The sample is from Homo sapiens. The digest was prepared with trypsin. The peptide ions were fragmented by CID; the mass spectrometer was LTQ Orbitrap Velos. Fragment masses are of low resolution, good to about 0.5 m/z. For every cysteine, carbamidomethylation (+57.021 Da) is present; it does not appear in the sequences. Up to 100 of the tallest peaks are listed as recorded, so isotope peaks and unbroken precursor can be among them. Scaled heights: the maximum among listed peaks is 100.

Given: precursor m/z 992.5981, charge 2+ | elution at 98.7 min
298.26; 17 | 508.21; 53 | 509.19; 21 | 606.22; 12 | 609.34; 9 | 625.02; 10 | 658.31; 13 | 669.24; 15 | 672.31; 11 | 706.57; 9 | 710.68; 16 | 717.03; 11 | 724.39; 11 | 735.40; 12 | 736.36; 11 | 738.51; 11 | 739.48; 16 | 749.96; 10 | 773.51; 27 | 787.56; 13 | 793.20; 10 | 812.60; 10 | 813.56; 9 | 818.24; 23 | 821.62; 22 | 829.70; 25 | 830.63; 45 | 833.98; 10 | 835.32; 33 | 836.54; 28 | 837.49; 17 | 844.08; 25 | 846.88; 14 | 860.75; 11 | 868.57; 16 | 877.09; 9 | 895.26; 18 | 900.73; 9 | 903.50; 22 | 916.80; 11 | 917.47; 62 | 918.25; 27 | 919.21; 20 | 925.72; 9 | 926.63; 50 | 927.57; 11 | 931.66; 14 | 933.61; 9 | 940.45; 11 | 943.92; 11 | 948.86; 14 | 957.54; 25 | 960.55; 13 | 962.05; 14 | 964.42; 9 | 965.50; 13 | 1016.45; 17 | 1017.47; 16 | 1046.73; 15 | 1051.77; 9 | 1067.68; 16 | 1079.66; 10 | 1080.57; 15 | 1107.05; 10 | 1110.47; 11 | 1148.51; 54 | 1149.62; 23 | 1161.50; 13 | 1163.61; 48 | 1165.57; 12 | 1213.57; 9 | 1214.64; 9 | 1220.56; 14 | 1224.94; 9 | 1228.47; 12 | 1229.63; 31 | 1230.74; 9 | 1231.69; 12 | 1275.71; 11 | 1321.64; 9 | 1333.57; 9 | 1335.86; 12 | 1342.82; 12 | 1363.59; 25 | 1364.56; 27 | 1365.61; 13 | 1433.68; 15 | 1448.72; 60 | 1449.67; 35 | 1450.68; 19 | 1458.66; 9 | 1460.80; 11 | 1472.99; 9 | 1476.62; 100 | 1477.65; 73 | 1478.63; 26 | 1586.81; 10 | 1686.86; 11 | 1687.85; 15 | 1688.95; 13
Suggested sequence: FTTYEIR(+6)VK(+4)TNLPIFK(+4) (99%)
PTMs: a heavy SILAC label on R7, a SILAC label on K9 and a SILAC label on K16; Calculated monoisotopic mass: 1983.1740 Da; Mass error: +3.8 ppm; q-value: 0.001; Protein match: Sorting nexin-3 (SNX3, O60493); Location: 46-61; Species: Homo sapiens; Order taken from the database: F1-T2, T3-E5, P13-I14, F15-K16
Fragment ions: 298.26 y2, 508.21 y4, 509.19 y4 13C, 735.40 y6, 868.57 y14 2+, 917.47 b7, 1016.45 b8, 1067.68 y9, 1148.51 b9, 1149.62 b9 13C, 1229.63 y10, 1230.74 y10 13C, 1342.82 y11, 1363.59 b11, 1364.56 b11 13C, 1458.66 b12-H2O, 1476.62 b12, 1477.65 b12 13C, 1686.86 b14